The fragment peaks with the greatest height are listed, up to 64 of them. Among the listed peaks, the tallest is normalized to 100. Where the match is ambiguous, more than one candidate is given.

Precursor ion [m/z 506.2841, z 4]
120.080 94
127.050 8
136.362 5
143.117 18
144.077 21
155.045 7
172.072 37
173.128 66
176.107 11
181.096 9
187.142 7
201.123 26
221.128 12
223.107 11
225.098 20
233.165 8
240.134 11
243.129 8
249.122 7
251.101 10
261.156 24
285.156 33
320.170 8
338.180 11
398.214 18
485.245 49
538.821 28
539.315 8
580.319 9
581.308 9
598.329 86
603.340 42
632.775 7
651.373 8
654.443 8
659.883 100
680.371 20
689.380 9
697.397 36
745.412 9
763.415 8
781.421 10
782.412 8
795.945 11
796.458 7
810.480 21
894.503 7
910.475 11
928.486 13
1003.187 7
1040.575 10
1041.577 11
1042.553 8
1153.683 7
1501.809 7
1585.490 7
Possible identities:
* NGLFTLSHITQLVLSHNK (confident)
Modified residues: none | Elemental formula: C91H148N26O26 | Precursor error: +0.7 ppm | Cleavages seen: 9 of 17 | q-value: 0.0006 | Organism: Homo sapiens | Observed mass: 2021.107 Da
Explained peaks:
120.080 94 Imm-F
127.050 8 unknown
136.362 5 unknown
143.117 18 unknown
144.077 21 a2
155.045 7 b2-17
172.072 37 b2
173.128 66 internal-LS-28
176.107 11 unknown
181.096 9 unknown
187.142 7 unknown
201.123 26 internal-LS
221.128 12 internal-FT-28
223.107 11 unknown
225.098 20 internal-SH
233.165 8 unknown
240.134 11 unknown
243.129 8 y4^2+
249.122 7 internal-FT
251.101 10 unknown
261.156 24 y2
285.156 33 b3
320.170 8 internal-LSH-18
338.180 11 internal-LSH
398.214 18 y3
485.245 49 y4
538.821 28 unknown
539.315 8 unknown
580.319 9 y5-18
581.308 9 y5-17
598.329 86 y5
603.340 42 unknown
632.775 7 unknown
651.373 8 unknown
654.443 8 unknown
659.883 100 unknown
680.371 20 y6-17
689.380 9 unknown
697.397 36 y6
745.412 9 unknown
763.415 8 unknown
781.421 10 unknown
782.412 8 unknown
795.945 11 y14^2+
796.458 7 unknown
810.480 21 y7
894.503 7 unknown
910.475 11 unknown
928.486 13 unknown
1003.187 7 unknown
1040.575 10 unknown
1041.577 11 unknown
1042.553 8 unknown
1153.683 7 unknown
1501.809 7 unknown
1585.490 7 unknown

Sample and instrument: Sampled organism(s): Homo sapiens. Experimental condition: material: L-PRF conditioned medium; extract: conditioned medium, 3 kDa ultrafiltration. The peptides result from digestion with trypsin. The instrument was LTQ Orbitrap Elite, and the fragmentation method was HCD.